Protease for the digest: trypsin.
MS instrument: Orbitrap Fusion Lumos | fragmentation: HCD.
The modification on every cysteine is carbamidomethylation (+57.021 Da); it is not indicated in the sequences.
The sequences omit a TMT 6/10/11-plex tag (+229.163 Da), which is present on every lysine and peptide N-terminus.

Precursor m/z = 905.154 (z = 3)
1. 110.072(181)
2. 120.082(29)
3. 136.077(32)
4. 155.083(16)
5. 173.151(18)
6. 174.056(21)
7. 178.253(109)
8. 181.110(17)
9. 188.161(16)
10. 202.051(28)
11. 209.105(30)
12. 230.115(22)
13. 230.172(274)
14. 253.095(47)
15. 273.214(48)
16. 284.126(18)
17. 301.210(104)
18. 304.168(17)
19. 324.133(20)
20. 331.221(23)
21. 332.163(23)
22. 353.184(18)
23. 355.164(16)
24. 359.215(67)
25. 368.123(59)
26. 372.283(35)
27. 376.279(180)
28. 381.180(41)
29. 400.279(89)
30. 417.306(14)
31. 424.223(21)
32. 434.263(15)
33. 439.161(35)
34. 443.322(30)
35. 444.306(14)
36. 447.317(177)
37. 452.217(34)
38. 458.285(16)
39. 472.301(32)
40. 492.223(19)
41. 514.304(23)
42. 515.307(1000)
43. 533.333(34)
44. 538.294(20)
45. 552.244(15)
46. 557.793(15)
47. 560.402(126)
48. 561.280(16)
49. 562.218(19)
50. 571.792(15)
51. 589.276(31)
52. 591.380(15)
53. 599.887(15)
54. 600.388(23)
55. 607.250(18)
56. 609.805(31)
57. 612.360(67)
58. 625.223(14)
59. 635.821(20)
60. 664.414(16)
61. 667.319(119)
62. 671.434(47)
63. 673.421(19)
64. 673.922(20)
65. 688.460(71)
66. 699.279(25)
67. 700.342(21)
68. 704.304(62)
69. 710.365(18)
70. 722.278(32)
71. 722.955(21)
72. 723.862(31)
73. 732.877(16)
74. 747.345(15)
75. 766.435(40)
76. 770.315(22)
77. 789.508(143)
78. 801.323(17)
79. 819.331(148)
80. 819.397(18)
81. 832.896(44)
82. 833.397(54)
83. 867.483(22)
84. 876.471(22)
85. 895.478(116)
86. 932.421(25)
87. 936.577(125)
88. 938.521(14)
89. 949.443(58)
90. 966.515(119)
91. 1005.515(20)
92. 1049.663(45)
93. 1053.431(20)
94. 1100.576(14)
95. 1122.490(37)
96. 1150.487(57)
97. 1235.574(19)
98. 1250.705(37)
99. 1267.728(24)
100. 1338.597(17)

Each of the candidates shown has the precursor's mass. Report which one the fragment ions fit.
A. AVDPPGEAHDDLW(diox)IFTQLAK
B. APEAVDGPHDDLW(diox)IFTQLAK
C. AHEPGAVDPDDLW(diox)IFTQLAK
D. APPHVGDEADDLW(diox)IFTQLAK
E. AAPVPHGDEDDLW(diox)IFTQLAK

AVDPPGEAHDDLW(diox)IFTQLAK, candidate A. Matched b and y ion counts: 19 for A, 14 for B, 13 for C, 13 for D and 13 for E.

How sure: 90%
Fragment annotation: 110.072 [imm H], 120.082 [imm F], 155.083 [internal-PG], 181.110 [internal-AH-CO], 209.105 [internal-AH], 230.115 [internal-TQ], 230.172 [tag ion], 253.095 [internal-HD], 273.214 [a1+], 284.126 [internal-PGE], 301.210 [b1+], 304.168 [internal-LW(diox)-CO], 324.133 [internal-AHD], 332.163 [internal-LW(diox)], 355.164 [internal-PGEA], 368.123 [internal-HDD], 372.283 [a2+], 376.279 [y1+], 381.180 [internal-PPGE], 400.279 [b2+], 439.161 [internal-AHDD], 447.317 [y2+], 452.217 [internal-PPGEA], 492.223 [internal-PGEAH], 515.307 [b3+], 560.402 [y3+], 562.218 [internal-DDLW(diox)], 589.276 [internal-PPGEAH], 607.250 [internal-PGEAHD], 609.805 [b10++], 612.360 [b4+], 667.319 [b11++], 671.434 [y4-NH3+], 688.460 [y4+], 723.862 [b12++], 766.435 [b6+], 789.508 [y5+], 832.896 [b13++], 833.397 [b13++ 13C], 867.483 [a7+], 895.478 [b7+], 936.577 [y6+], 938.521 [a8+], 966.515 [b8+], 1049.663 [y7+], 1250.705 [y8-NH3+], 1267.728 [y8+]